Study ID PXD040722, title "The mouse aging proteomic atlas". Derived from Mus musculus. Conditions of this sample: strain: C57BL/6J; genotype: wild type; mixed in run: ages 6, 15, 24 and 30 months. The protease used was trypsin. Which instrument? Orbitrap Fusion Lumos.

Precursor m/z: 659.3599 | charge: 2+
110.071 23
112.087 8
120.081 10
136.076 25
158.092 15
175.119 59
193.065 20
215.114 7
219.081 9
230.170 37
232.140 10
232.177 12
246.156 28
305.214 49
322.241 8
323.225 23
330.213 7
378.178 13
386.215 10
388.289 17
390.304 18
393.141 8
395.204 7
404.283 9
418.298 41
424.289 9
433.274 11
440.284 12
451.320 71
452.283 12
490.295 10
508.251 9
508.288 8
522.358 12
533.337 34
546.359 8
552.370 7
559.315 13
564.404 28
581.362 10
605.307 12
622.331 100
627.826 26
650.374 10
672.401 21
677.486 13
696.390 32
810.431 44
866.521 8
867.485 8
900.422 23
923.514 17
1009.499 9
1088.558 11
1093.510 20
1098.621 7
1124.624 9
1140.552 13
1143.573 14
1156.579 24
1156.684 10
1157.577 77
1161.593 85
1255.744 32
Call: [+304.2071]-IYDNLYGR (very high)
Modifications: a TMTpro tag on the N-terminus | Calculated monoisotopic mass: 1316.7049 Da | Error: +0.2 ppm | Backbone bonds with an ion: 7 of 7 | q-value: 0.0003 | Measured neutral mass: 1316.705 Da | Order taken from the database: none
Fragment assignments: y1 (175.119), y2 (232.140), y3 (395.204), y4 (508.288), y5 (622.331), y7 (900.422), b1 (418.298), b2 (581.362), b3 (696.390), b4 (810.431), b5 (923.514), y1-NH3 (158.092), y2-NH3 (215.114), y3-NH3 (378.178), y5-NH3 (605.307), a1 (390.304), int(YDN) (393.141), immonium R-NH3 (112.087), immonium Y (136.076), tag ion (305.214)